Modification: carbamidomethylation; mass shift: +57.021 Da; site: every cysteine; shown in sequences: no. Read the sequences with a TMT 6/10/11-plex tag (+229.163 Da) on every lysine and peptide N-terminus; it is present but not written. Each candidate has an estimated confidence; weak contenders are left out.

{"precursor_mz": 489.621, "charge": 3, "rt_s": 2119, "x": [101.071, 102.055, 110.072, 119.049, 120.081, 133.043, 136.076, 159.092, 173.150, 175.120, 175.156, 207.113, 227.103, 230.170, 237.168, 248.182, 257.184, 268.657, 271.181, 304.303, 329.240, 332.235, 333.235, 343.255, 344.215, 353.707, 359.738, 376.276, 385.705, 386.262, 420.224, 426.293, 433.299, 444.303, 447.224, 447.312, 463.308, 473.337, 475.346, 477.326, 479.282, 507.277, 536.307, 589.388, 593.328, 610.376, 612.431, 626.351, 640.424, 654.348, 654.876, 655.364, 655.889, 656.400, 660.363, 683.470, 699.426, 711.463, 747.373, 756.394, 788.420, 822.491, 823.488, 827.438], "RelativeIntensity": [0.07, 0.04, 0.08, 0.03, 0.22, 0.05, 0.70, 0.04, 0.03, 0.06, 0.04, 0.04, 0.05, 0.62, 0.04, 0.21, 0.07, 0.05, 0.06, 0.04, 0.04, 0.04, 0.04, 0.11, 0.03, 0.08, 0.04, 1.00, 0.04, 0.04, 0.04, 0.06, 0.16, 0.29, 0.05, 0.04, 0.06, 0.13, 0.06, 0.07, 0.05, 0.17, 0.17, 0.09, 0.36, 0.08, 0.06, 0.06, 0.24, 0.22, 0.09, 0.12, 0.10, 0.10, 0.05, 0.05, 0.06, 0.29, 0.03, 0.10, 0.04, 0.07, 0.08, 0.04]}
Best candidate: LTPVAYGCK (confident)
Modifications: only the fixed ones
Elemental formula: C61[13C]8H113N13[15N]2O17S
Observed mass: 1465.841 Da
Residues whose order the peaks leave open: P3-V4
Ions assigned:
y1 376.28
imm Y 136.08
whole tag 230.17
y3 593.33
b5 711.46
b2 444.30
b4 640.42
y2 536.31
b1 343.26
y4 756.39
a4 612.43
b2-H2O 426.29
y2++ 268.66
a5 683.47
imm C(cam) 133.04
y5 827.44

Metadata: The sample derives from Rattus norvegicus. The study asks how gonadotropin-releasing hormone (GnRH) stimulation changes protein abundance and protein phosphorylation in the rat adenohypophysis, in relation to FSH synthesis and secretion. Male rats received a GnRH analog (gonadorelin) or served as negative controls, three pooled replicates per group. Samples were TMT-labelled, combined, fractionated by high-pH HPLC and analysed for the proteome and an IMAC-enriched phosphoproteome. Conditions of this sample: material: adenohypophysis; multiplexed conditions: negative control and GnRH (gonadorelin) treated. Protein digestion was performed with trypsin. How were the spectra acquired? On Q Exactive HF, using HCD.